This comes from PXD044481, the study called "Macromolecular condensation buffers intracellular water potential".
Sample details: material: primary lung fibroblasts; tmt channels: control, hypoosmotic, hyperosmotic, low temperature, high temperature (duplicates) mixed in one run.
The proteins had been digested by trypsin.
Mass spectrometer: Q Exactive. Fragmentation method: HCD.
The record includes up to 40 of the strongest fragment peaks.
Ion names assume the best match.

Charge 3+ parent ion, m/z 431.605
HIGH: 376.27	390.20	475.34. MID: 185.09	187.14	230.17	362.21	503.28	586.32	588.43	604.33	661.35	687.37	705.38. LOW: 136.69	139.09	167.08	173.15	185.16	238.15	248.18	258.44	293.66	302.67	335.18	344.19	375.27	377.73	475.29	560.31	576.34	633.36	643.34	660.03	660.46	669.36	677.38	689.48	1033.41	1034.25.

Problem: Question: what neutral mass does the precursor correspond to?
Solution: Taking the proton mass 1.00728 off the m/z and then multiplying by 3 gives 1291.793 Da.

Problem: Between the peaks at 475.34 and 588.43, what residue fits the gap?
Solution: Gap 113.09: leucine or isoleucine (L/I), residue mass 113.08.

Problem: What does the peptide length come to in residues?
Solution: 7 residues in total.

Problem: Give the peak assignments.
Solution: y1 +K[+229.1629] = 376.27 | y2 +V = 475.34 | y3 +I = 588.43 | y4 +T = 689.48 | b1 +[+229.1629]-C[+57.0215] = 390.20 | b2 +L = 503.28 | b3 +T = 604.33 | b4 +T = 705.38 | b3-18 = 586.32 | b4-18 = 687.37 | a1 = 362.21 | a2 = 475.29 | a3 = 576.34 | a4 = 677.38 | tag ion = 230.17

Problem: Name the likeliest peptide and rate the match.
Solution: [+229.1629]-C[+57.0215]LTTIVK[+229.1629]
Estimated confidence: confident, 99%
Not ruled out: none